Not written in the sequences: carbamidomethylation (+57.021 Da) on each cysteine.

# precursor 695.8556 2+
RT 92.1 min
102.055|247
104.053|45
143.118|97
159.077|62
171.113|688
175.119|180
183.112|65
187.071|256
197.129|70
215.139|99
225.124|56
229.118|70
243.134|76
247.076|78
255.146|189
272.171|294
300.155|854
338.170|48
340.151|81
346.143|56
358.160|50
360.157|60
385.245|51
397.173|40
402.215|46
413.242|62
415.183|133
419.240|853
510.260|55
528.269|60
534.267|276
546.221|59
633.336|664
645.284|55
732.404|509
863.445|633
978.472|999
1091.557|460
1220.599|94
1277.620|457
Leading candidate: IGELDMVVDFPR [very strong, 99%]
Calculated mass: 1389.6962 Da
Order not fixed by the main ion series: none
Ions assigned: 175.119 (y1); 272.171 (y2); 419.240 (y3); 534.267 (y4); 633.336 (y5); 732.404 (y6); 863.445 (y7); 978.472 (y8); 1091.557 (y9); 1220.599 (y10); 1277.620 (y11); 171.113 (b2); 300.155 (b3); 413.242 (b4); 528.269 (b5); 255.146 (y2-NH3); 402.215 (y3-NH3); 510.260 (b5-H2O); 143.118 (a2); 385.245 (a4); 159.077 (int(GE-CO)); 187.071 (int(GE)); 215.139 (int(EL-CO)); 225.124 (int(EL-H2O)); 229.118 (int(LD)); 243.134 (int(EL)); 247.076 (int(DM)); 340.151 (int(ELD-H2O)); 346.143 (int(DMV)); 358.160 (int(ELD)); 360.157 (int(LDM)); 415.183 (int(GELD)); 102.055 (immonium E); 104.053 (immonium M)

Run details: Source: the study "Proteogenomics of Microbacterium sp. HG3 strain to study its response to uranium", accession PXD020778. Organism of origin: Microbacterium sp. Sample conditions: strain: HG3. Cleavage enzyme: trypsin. Spectra were acquired on Q Exactive HF.